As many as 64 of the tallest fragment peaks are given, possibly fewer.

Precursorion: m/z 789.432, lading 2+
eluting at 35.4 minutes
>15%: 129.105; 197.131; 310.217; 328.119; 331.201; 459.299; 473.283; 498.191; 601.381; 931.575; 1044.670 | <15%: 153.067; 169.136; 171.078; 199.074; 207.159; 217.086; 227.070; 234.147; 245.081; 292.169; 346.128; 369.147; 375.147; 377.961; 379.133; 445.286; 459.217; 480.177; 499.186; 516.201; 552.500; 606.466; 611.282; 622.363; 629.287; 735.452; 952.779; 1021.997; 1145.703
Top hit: EDTSTLPVIYKPSK 99%
Monoisotopic mass: 1576.8348 Da; Source protein: Tigger transposable element-derived protein 7 (TIGD7, Q6NT04); Location: 240-253; Neutral mass: 1576.849 Da; Residues whose order the peaks leave open: E1-D2, P7-V8, S13-K14
Identified fragments:
y1-H2O: 129.11
internal PV-CO: 169.14
internal PV: 197.13
a2: 217.09
b2-H2O: 227.07
y2: 234.15
b2: 245.08
internal YK: 292.17
internal LPV: 310.22
b3-H2O: 328.12
y3: 331.20
b3: 346.13
y4: 459.30
internal PVIY: 473.28
b5-H2O: 516.20
internal PVIYK: 601.38
y5: 622.36
b6-H2O: 629.29
y6: 735.45
y8: 931.58
y9: 1044.67
y10: 1145.70

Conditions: Taxon: Homo sapiens. Proteolytic enzyme: trypsin. The fragmentation method was HCD.